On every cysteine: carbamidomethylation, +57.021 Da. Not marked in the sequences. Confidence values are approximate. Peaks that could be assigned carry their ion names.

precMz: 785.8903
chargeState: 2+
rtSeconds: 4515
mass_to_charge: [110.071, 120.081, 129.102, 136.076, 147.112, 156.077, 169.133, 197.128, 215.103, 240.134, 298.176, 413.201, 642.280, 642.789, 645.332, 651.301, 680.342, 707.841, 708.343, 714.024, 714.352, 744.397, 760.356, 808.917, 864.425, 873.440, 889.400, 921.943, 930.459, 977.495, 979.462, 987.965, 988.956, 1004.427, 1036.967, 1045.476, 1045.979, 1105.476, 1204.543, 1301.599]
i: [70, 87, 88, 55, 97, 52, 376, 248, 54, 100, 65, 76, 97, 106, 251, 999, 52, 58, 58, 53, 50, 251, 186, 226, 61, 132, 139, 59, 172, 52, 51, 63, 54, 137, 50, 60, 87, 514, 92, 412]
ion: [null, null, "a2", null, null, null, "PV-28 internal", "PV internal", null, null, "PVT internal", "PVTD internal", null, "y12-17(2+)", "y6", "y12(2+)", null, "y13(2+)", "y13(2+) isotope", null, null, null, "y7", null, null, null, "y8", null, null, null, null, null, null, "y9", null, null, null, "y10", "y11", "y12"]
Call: VGIPVTDEN[+0.9840]GNRLGE
Reliability: high, 99%
Mods: deamidation on N9
Elemental formula: C65H107N19O26
Calculated mass: 1569.7635 Da
Precursor mass error: +1.6 ppm
Share of listed intensity explained: 65%
Species: Homo sapiens
Precursor neutral mass: 1569.766 Da

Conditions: The sample originates from Homo sapiens. The sample: method: Q Exactive, LC-MS/MS. Fragmentation was done with HCD.